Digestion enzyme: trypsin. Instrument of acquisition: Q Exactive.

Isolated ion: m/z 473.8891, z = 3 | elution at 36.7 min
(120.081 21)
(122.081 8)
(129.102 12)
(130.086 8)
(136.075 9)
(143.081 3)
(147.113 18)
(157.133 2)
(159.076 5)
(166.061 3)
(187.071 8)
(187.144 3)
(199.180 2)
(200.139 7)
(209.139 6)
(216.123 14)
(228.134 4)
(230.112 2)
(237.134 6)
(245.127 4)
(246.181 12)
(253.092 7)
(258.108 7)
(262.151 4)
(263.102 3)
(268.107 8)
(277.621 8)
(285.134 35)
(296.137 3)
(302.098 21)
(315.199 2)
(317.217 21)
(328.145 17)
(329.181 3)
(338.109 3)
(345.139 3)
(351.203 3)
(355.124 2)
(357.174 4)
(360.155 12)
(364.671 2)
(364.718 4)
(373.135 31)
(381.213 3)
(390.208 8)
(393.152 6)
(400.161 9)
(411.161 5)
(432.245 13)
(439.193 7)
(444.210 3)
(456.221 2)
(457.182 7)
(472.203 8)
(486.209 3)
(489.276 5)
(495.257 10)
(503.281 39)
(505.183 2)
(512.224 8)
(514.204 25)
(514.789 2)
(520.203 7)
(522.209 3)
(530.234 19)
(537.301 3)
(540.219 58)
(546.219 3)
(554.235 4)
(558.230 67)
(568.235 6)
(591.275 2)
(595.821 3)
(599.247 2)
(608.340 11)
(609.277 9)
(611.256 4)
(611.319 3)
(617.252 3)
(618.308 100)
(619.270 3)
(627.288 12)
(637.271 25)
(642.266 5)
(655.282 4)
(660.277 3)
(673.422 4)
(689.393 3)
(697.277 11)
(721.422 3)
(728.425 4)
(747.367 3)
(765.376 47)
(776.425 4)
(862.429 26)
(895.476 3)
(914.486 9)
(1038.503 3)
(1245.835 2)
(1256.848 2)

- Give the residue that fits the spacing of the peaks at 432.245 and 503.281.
  The observed gap, 71.036, agrees with the residue mass of alanine (A), 71.037.

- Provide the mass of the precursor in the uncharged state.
  Result 1418.645 Da; calc: (m/z − 1.00728) × 3.

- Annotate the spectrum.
  y1 +K at 147.113, y2 +V at 246.181, y3 +A at 317.217, y4 +D at 432.245, y5 +A at 503.281, y6 +D at 618.308, y7 +F at 765.376, y8 +P at 862.429, b2 +FH at 285.134, b3 +D at 400.161, b4 +G at 457.182, b5 +T at 558.230, b6 +P at 655.282, b6²⁺ at 328.145, b12²⁺ at 637.271, y1-H2O at 129.102, y1-NH3 at 130.086, y7-H2O at 747.367, b5-H2O at 540.219, a5 at 530.234, a6 at 627.288, int(GT) at 159.076, int(DA) at 187.071, int(PF) at 245.127, int(HD) at 253.092, int(ADA) at 258.108, int(FD) at 263.102, int(DAD) at 302.098, int(ADAV) at 357.174, int(PFD) at 360.155, int(DADA) at 373.135, int(HDGT) at 411.161, int(PFDAD) at 546.219, int(PFDADA) at 617.252, imm F at 120.081

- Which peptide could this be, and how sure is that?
  FHDGTPFDADAVK (0.99)

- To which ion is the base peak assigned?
  For m/z 618.308, the assignment is y6: the last 6 residues (DADAVK), charge 1+.

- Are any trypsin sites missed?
  No site was missed.

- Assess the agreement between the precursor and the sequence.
  Since the calculated m/z is 473.8895, the error works out to -0.8 ppm.

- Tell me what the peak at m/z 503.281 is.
  The identity of the m/z 503.281 peak is y5: the last 5 residues (ADAVK), charge 1+.